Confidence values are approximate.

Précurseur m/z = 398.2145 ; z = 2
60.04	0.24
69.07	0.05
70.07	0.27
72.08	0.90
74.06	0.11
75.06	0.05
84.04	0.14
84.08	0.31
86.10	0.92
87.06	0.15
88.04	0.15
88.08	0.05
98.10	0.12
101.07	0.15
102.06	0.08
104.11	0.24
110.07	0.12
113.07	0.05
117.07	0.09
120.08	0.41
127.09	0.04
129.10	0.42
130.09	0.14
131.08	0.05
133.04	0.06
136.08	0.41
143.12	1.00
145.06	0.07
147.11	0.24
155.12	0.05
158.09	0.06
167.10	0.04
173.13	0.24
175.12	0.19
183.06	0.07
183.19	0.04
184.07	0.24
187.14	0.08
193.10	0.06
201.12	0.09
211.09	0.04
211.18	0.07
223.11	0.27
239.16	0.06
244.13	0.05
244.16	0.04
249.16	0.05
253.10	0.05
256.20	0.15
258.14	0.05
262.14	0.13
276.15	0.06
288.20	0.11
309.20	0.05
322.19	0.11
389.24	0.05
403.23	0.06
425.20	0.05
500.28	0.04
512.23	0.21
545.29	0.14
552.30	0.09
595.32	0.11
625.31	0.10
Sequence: SGVYLEK
Match probability: 75%
Measured neutral mass: 794.414 Da
Annotated peaks:
- 86.10: immonium L/I
- 72.08: immonium V
- 129.10: y_1-H2O
- 136.08: immonium Y
- 84.08: immonium K-NH3
- 60.04: a_1
- 147.11: y_1
- 84.04: immonium E-H2O
- 130.09: y_1-NH3
- 552.30: y_4
- 117.07: a_2
- 102.06: immonium E
- 145.06: b_2
- 276.15: y_2
- 258.14: y_2-H2O
- 244.13: b_3
- 389.24: y_3

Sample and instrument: Runs compare knockout and wild-type samples across two acquisition batches. The later batch pairs liver and lung samples from individual knockout and wild-type animals; the earlier batch splits samples into H and L groups. Conditions of this sample: material: lung. The sample was digested using trypsin. Fragmentation | HCD.